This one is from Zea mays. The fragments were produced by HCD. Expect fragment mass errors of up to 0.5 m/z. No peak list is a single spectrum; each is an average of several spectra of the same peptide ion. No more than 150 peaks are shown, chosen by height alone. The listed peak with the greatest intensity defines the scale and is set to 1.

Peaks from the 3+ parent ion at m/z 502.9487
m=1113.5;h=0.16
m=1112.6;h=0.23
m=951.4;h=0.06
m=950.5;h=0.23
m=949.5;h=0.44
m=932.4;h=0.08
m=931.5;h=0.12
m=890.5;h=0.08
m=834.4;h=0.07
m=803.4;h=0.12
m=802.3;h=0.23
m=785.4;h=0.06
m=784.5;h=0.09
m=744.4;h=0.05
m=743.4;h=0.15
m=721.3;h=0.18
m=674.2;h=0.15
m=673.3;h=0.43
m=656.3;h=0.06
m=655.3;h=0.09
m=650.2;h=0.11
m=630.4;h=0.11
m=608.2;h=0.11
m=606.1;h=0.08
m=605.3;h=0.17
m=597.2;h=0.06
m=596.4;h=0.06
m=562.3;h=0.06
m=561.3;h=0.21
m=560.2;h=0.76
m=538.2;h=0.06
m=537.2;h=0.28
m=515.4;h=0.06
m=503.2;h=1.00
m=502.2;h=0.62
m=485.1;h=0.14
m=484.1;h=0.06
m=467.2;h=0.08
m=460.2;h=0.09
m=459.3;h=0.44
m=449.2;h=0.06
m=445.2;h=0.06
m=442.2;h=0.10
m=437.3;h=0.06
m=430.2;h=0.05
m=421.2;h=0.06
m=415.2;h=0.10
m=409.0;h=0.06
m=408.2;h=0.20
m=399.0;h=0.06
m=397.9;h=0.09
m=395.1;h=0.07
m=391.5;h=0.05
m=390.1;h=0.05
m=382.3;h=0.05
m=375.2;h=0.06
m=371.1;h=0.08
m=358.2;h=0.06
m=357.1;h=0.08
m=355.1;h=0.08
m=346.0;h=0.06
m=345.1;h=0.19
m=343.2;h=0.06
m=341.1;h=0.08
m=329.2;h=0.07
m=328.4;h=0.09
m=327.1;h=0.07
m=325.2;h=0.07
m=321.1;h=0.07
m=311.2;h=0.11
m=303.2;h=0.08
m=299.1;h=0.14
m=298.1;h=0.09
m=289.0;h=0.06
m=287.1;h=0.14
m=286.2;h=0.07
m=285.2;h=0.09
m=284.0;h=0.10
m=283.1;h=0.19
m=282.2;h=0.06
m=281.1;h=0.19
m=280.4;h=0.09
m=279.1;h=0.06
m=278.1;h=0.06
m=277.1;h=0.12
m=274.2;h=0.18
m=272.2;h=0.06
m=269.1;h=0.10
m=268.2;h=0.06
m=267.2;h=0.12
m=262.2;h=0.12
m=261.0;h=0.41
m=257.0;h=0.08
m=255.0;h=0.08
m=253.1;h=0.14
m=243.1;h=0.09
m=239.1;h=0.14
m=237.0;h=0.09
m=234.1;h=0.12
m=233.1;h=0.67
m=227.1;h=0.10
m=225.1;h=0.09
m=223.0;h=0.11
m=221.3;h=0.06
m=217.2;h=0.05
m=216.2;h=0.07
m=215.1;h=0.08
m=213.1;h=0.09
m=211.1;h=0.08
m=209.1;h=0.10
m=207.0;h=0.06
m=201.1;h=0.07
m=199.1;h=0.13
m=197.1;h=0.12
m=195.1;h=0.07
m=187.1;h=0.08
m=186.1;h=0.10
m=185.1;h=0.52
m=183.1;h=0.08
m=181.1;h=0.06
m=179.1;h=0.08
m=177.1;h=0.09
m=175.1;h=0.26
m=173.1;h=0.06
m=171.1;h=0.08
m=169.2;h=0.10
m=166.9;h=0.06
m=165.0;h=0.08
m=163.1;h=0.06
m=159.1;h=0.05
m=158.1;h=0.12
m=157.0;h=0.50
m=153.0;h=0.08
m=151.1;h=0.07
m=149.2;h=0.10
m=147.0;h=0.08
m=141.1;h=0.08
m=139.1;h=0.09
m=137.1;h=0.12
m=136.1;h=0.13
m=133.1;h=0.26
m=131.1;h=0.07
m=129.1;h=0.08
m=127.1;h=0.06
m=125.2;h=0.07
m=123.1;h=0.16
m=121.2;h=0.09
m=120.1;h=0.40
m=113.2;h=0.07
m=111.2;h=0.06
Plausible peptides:
  ALIPYFELTNAVR (prob. 99%)
Modifications: none
Chemical formula: C71H111N17O19
Order taken from the database: A1-L2
Fragment annotation: 120.1 [imm(F)]; 136.1 [imm(Y)]; 157.0 [y1-H2O or a2]; 173.1 [y3 2+]; 175.1 [y1]; 185.1 [b2]; 274.2 [y2]; 298.1 [b3]; 327.1 [y3-H2O]; 345.1 [y3]; 442.2 [y4-NH3]; 459.3 [y4]; 460.2 [y4 isotope]; 560.2 [y5]; 561.3 [y5 isotope]; 605.3 [y10 2+]; 673.3 [y6]; 674.2 [y6 isotope]; 802.3 [y7]; 803.4 [y7 isotope]; 834.4 [b7]; 949.5 [y8]; 950.5 [y8 isotope]; 1112.6 [y9]; 1113.5 [y9 isotope]